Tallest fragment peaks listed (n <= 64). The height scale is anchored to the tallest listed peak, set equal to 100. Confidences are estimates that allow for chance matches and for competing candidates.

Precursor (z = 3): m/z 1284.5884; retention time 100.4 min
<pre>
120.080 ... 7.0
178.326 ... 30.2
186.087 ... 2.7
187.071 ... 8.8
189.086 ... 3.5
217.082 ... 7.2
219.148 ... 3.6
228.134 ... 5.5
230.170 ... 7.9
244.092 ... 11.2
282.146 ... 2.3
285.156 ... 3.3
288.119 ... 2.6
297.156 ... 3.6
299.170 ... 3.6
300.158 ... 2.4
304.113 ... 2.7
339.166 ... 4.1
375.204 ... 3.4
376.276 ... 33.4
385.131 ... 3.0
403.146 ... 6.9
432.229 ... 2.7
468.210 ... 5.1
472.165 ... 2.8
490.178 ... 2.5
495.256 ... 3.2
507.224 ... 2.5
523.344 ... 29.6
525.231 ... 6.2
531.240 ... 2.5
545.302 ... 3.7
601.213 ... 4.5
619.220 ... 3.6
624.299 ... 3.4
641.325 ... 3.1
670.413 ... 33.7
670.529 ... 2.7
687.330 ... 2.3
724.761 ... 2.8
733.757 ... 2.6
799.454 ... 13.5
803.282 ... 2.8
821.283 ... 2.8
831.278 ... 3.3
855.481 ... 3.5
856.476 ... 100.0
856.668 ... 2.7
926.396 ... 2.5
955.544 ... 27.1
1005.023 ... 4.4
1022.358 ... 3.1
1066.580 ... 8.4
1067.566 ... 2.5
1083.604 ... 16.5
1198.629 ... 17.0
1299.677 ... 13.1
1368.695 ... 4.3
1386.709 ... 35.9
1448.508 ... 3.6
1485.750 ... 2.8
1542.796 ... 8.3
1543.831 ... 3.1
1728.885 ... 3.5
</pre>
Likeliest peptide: TDADSESDNSDNNTIFVQGLGEGVSTDQVGEFFK[+229.1629]
ID confidence: 99%
Modified residues: a TMT 6/10/11-plex tag on K34
Elemental formula: C160[13C]4H248N41[15N]O65
Monoisotopic mass: 3850.7496 Da
Intensity explained: 79%
Bond coverage: 18 of 33
Protein: TATA-binding protein-associated factor 2N (TAF15, Q92804)
Location: 222-255
Species: Homo sapiens
Precursor neutral mass: 3850.743 Da
Fragment matches: y1 376.276 | y2 523.344 | y3 670.413 | y4 799.454 | y5 856.476 | y6 955.544 | y7 1083.604 | y8 1198.629 | y9 1299.677 | y10 1386.709 | y12 1542.796 | b2 217.082 | b3 288.119 | b4 403.146 | b5 490.178 | b6 619.220 | b8 821.283 | b10 1022.358 | y7-NH3 1066.580 | y10-H2O 1368.695 | b5-H2O 472.165 | b6-H2O 601.213 | b14-H2O 1448.508 | a2 189.086 | int QG 186.087 | int DA 187.071 | int VQ 228.134 | int DQ 244.092 | int LGE-H2O 282.146 | int VQG 285.156 | int QGL 299.170 | int LGE 300.158 | int SES 304.113 | int FVQ 375.204 | immonium F 120.080 | tag ion 230.170

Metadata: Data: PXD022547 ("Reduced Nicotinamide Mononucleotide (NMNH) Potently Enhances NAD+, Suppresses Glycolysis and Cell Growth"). Species sampled: Homo sapiens. Recorded for this sample: material: cultured cells. The proteins were cleaved with trypsin. Setup: Orbitrap Fusion Lumos, HCD.